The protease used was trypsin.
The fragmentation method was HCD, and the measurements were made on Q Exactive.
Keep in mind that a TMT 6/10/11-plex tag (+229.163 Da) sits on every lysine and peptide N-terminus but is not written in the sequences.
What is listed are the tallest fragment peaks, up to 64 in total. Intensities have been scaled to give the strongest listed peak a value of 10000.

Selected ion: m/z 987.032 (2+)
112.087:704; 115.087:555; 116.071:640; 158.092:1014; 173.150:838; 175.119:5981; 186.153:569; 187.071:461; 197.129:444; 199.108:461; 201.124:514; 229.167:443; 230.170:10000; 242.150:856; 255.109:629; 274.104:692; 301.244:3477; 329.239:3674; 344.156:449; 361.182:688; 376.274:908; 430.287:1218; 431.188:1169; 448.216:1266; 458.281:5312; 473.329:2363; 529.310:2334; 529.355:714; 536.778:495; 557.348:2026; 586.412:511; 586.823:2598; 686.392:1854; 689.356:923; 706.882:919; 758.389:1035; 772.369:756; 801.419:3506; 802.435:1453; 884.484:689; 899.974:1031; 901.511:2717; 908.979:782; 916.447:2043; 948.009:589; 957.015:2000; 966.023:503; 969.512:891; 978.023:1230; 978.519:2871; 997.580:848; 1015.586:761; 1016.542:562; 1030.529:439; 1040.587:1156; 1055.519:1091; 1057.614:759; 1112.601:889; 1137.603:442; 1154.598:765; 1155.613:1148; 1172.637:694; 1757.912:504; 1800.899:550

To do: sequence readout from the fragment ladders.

For precursor m/z 987.032 and charge 2+: neutral mass 1972.049 Da.

y ladder from the C-terminus, baseline water + proton = 19.018:
y1 175.119: +156.101 = R
y? 361.182: +186.063 = maybe W, or A + D, or E + G; order not shown
y? 448.216: +87.034 = S
y? 689.356: +241.140 = maybe L/I + Q; order not shown
y? 802.435: +113.079 = L/I
y? 901.511: +99.076 = V
y? 1057.614: +156.103 = R
y? 1172.637: +115.023 = D
The last y ion falls 800.42 short of MH+, which corresponds to a gap (residues unknown)

The b series goes from the N-terminus, and its starting value is a proton (1.007):
b1 329.239: +328.232 = V with the terminal +229.16
b2 458.281: +129.042 = E
b3 557.348: +99.067 = V
b4 686.392: +129.044 = E
b5 801.419: +115.027 = D
b6 916.447: +115.028 = D

Reading, N- to C-terminus: VEVEDDRVL[gap 241.140]S[gap 186.063]R (unresolved stretches are given as masses). I and L are not distinguished.

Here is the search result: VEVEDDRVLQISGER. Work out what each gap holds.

241.140: QI, 241.143 by calculation
186.063: GE, 186.064 by calculation
Its calculated mass is 1972.043 Da, and the precursor gives 1972.049.

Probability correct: 0.99
Marked peaks: 112.087 is immonium R-NH3, 158.092 is y1-NH3, 175.119 is y1, 187.071 is internal-GE, 201.124 is internal-IS, 230.170 is intact tag, 242.150 is internal-LQ, 274.104 is internal-SGE, 301.244 is a1, 329.239 is b1, 344.156 is y3-NH3, 361.182 is y3, 430.287 is a2, 431.188 is y4-NH3, 448.216 is y4, 458.281 is b2, 529.310 is y9++, 529.355 is a3, 536.778 is b7++, 557.348 is b3, 586.823 is y10++, 686.392 is b4, 689.356 is y6, 706.882 is b10++, 758.389 is y13++, 801.419 is b5, 802.435 is y7, 884.484 is y8-NH3, 899.974 is b14++, 901.511 is y8, 916.447 is b6, 978.023 is precursor-H2O++, 978.519 is precursor-NH3++, 1040.587 is y9-NH3, 1055.519 is b7-NH3, 1057.614 is y9, 1154.598 is b8-NH3, 1155.613 is y10-NH3, 1172.637 is y10